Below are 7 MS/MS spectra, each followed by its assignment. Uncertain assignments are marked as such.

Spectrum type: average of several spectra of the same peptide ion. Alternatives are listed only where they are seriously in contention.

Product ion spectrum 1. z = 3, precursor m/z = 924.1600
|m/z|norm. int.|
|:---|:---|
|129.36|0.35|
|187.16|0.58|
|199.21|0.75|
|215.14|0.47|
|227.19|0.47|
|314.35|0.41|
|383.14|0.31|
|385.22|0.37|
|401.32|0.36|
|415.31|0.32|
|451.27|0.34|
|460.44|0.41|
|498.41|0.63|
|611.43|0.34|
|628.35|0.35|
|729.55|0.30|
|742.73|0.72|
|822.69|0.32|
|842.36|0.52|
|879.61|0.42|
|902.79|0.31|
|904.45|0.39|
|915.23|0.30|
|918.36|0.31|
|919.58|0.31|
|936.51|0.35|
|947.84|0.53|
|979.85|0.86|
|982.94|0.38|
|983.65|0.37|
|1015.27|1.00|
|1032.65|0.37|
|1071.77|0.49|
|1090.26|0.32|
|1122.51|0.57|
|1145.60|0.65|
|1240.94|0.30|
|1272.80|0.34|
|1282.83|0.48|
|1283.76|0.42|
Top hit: ILDDATLASLNTM[Oxidation]IHSNNASVISLLK
Confidence: 0.90
Order not fixed by the main ion series: D3-A5, S9-L10, T12-I14, S16-I22, S23-K26
Explained peaks: 199.21 a2; 227.19 b2; 314.35 a3; 460.44 y4; 611.43 b6-18; 822.69 y15(2+); 879.61 y16(2+); 918.36 p-18(3+); 979.85 y18(2+); 1015.27 y19(2+); 1071.77 y20(2+); 1122.51 y21(2+); 1145.60 y11; 1272.80 y24(2+); 1282.83 y12; 1283.76 y12+i

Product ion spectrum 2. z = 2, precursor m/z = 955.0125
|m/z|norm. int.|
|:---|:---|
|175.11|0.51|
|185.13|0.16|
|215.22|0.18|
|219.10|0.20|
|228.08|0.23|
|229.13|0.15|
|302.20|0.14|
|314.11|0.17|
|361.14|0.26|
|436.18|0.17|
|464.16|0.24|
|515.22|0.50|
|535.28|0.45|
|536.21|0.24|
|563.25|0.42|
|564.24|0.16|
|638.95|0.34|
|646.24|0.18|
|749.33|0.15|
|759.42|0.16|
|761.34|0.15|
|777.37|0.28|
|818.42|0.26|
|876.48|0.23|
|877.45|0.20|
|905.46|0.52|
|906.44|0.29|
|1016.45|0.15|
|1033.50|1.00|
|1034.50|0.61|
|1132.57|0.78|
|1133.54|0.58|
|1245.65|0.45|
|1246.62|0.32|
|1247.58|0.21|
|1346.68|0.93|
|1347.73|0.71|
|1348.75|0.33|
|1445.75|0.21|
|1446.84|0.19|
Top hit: KGDYVTLVQSGVTSIWR
Confidence: 0.99
Order not fixed by the main ion series: K1-Y4, V12-I15
Explained peaks: 175.11 y1; 361.14 y2; 436.18 a4; 464.16 b4; 535.28 a5; 563.25 b5; 564.24 b5+i; 646.24 b6-18; 749.33 a7; 759.42 b7-18; 761.34 y6; 777.37 b7; 818.42 y7; 876.48 b8; 905.46 y8; 906.44 y8+i; 1016.45 y9-17; 1033.50 y9; 1034.50 y9+i; 1132.57 y10; 1133.54 y10+i; 1245.65 y11; 1246.62 y11+i; 1346.68 y12; 1347.73 y12+i; 1445.75 y13; 1446.84 y13+i

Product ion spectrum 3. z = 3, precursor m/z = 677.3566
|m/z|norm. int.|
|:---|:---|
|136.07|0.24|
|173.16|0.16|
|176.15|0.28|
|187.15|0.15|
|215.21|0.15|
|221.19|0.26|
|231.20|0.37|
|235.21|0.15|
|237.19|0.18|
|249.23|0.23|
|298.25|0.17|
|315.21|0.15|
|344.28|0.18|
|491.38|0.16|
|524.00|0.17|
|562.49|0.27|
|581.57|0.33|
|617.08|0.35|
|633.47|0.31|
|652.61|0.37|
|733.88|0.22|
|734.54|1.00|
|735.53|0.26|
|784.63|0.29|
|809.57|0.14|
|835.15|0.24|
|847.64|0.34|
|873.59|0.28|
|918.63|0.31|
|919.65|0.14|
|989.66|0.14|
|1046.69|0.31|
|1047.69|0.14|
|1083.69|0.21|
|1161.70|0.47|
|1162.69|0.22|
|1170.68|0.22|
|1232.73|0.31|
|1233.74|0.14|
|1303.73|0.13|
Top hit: FTLTTYAAN[Deamidated]GAAITAASTRK
Confidence: 0.99
Order not fixed by the main ion series: F1-T2, S17-K20
Explained peaks: 136.07 Y immonium; 221.19 a2; 231.20 b2-18; 249.23 b2; 344.28 b3-18; 491.38 y4; 524.00 y11(2+); 562.49 y5; 581.57 y12(2+); 617.08 y13(2+); 633.47 y6; 652.61 y14(2+); 733.88 y15(2+); 734.54 y7; 735.53 y7+i; 784.63 y16(2+); 835.15 y17(2+); 847.64 y8; 918.63 y9; 919.65 y9+i; 989.66 y10; 1046.69 y11; 1047.69 y11+i; 1161.70 y12; 1162.69 y12+i; 1232.73 y13; 1233.74 y13+i; 1303.73 y14

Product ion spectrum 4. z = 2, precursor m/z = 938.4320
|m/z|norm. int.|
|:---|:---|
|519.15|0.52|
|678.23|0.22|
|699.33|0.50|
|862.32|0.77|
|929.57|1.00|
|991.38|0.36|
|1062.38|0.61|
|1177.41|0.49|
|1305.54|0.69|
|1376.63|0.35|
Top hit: KLEEAGADAEANGTGEDAK
Confidence: 0.90
Order not fixed by the main ion series: K1-E4, G6-A7, A11-T14, G15-K19
Explained peaks: 519.15 y5; 699.33 b7; 862.32 y9; 929.57 p-18(2+); 991.38 y10; 1062.38 y11; 1177.41 y12; 1305.54 y14; 1376.63 y15

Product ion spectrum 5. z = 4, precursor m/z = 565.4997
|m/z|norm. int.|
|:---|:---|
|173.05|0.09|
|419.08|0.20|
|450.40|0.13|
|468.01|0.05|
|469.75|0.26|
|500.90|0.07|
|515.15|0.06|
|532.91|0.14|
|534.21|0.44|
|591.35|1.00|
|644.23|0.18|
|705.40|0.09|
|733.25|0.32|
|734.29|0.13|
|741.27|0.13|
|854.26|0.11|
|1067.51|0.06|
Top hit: HQHHQAQAEDEGSAAATAEDR
Confidence: 0.90
Order not fixed by the main ion series: H1-A8, D10-A14, T17-A18, E19-R21
Explained peaks: 419.08 y3; 469.75 b8(2+); 534.21 b9(2+); 591.35 y5; 644.23 y6-18; 733.25 y7; 734.29 y7+i; 1067.51 b9

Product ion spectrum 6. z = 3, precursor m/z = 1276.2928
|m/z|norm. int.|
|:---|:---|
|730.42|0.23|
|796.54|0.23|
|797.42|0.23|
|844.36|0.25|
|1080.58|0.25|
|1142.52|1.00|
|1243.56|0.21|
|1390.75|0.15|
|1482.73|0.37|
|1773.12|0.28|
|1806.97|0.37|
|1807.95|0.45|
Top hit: FHPLYQFFYFDSVESLPVEPLEPSDLKPENSR
Confidence: 0.60
Runners-up: anything else (confidence 0.40)
Explained peaks: 730.42 y6; 1080.58 b8; 1142.52 y10; 1243.56 b9; 1390.75 b10; 1806.97 y16; 1807.95 y16+i

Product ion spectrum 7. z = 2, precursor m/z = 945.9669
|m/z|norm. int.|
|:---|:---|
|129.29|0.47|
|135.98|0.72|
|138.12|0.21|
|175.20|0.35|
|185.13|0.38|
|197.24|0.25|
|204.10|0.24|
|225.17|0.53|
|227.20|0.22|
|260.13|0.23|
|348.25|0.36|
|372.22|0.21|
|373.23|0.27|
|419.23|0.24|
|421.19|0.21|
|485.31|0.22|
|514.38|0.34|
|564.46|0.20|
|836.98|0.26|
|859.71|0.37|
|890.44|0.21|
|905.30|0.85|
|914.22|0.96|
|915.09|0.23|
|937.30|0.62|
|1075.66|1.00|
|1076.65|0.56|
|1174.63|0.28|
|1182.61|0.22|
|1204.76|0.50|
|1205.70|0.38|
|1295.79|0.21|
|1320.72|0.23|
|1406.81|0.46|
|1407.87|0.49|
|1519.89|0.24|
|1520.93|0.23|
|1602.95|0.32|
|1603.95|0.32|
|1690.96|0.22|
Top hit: HSM[Oxidation]ISDEPTTLVIFER
Confidence: 0.90
Order not fixed by the main ion series: H1-S2, S5-D6, P8-V12, I13-E15
Explained peaks: 175.20 y1; 197.24 a2; 225.17 b2; 372.22 b3; 485.31 b4; 564.46 y4; 937.30 p-18(2+); 1075.66 y9; 1076.65 y9+i; 1204.76 y10; 1205.70 y10+i; 1406.81 y12; 1407.87 y12+i; 1519.89 y13; 1520.93 y13+i

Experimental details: Sample species: Zea mays. MS2 fragmentation method: HCD. The fragment scans are low resolution (about ±0.5 m/z).